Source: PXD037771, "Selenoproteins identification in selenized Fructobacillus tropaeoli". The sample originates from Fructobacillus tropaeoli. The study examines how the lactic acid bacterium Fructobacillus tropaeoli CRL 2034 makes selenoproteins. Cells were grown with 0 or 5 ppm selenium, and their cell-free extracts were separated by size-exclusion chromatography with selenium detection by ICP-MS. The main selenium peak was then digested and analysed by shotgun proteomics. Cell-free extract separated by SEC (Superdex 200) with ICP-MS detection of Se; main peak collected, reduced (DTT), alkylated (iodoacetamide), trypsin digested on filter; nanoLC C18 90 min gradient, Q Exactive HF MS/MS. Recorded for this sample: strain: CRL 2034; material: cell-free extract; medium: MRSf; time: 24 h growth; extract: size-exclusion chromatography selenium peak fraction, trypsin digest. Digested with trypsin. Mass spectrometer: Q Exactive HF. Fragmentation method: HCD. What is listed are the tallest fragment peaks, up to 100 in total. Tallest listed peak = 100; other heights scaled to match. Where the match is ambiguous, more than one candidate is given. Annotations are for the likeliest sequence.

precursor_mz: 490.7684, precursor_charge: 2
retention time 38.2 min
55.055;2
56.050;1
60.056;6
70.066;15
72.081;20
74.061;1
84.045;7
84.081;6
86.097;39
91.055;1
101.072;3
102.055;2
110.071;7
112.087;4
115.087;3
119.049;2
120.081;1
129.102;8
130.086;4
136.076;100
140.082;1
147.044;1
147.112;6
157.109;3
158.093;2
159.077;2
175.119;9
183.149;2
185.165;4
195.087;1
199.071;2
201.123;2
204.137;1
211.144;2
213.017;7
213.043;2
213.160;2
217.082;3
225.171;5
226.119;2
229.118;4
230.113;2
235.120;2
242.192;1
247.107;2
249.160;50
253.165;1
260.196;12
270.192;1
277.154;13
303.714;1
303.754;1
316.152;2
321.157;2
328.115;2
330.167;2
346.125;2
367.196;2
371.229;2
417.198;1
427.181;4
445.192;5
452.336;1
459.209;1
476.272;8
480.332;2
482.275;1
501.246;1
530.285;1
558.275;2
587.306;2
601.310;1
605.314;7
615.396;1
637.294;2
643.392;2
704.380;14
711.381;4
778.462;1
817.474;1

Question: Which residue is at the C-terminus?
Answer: Lysine (K)

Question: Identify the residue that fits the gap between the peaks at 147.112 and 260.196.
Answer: Measured gap 113.084 versus residue mass 113.084: a match to leucine or isoleucine (L/I).

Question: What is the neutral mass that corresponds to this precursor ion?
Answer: The expression (m/z − 1.00728) × 2 evaluates to 979.522 Da.

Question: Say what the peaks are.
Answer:
* 136.076 = immonium Y
* 249.160 = a2
* 86.097 = immonium L/I
* 72.081 = immonium V
* 704.380 = y6
* 277.154 = b2
* 260.196 = y2
* 129.102 = y1-H2O
* 476.272 = y4
* 605.314 = y5
* 84.045 = immonium E-H2O
* 147.112 = y1
* 84.081 = immonium K-NH3
* 445.192 = VESE internal
* 229.118 = VE internal
* 185.165 = LV-CO internal
* 130.086 = y1-NH3
* 217.082 = ES internal
* 346.125 = ESE internal
* 328.115 = ESE-H2O internal
* 102.055 = immonium E
* 371.229 = y3-H2O
* 199.071 = ES-H2O internal
* 587.306 = y5-H2O
* 201.123 = VE-CO internal
* 213.160 = LV internal
* 316.152 = VES internal
* 330.167 = SEI internal
* 459.209 = ESEI internal
* 817.474 = y7

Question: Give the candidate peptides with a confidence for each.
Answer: YLVESEIK
Reliability: secure